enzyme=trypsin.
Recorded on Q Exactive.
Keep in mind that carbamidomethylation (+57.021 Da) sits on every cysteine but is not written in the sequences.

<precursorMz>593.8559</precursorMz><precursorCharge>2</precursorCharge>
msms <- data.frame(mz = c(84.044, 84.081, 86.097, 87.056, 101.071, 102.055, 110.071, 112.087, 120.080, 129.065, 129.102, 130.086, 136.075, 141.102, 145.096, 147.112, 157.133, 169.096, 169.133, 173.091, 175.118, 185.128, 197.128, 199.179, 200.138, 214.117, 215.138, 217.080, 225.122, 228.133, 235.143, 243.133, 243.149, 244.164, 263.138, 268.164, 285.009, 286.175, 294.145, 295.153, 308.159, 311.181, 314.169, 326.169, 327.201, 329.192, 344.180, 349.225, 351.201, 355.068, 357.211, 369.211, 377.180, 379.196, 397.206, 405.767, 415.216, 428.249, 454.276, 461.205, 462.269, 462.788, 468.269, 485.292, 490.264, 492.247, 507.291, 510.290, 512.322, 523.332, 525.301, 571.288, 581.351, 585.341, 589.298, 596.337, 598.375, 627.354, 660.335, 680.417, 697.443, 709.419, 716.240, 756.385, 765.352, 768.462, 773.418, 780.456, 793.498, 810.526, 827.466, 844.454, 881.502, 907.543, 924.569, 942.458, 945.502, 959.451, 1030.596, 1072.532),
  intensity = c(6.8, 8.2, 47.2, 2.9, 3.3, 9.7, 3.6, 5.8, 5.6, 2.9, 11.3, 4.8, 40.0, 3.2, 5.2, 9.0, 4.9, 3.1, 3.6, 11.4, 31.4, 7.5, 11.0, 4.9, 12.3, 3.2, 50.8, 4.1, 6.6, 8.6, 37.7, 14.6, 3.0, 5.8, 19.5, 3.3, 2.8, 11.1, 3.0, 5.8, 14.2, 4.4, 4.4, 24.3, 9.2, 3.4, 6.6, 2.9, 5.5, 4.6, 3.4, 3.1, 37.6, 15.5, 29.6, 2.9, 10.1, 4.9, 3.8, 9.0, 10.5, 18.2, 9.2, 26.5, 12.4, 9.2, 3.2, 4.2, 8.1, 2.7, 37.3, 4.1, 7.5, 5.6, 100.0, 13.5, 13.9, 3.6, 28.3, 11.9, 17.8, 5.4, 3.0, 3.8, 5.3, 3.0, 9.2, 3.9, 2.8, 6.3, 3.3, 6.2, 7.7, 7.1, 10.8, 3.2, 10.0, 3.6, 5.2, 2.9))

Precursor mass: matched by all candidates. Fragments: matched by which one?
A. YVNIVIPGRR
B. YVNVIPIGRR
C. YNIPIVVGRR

A fits best. Matched b and y fragment ions: 13 for A, 9 for B and 2 for C.

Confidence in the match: 0.99
Labelled peaks: 86.097 is immonium L/I, 136.075 is immonium Y, 235.143 is a(2), 377.180 is b(3), 175.118 is y(1), 485.292 is y(4), 263.138 is b(2), 462.788 is y(8)^2, 697.443 is y(6), 598.375 is y(5), 490.264 is b(4), 680.417 is y(6)-17, 924.569 is y(8), 462.269 is a(4), 327.201 is internal VNI, 468.269 is y(4)-17, 512.322 is y(9)^2, 581.351 is y(5)-17, 907.543 is y(8)-17, 810.526 is y(7), 112.087 is immonium R-17, 585.341 is p-17^2, 311.181 is internal PGR, 454.276 is y(8)-17^2, 268.164 is internal IPG, 87.056 is immonium N, 349.225 is y(6)^2, 405.767 is y(7)^2, 793.498 is y(7)-17
Probable co-eluting peptide: EITALAPPTM(ox)K, charge 2, m/z 594.32; its peaks: 147.112 is y(1), 243.133 is b(2), 294.145 is y(2), 344.180 is b(3), 415.216 is b(4), 492.247 is y(4), 589.298 is y(5), 660.335 is y(6), 773.418 is y(7), 844.454 is y(8), 945.502 is y(9)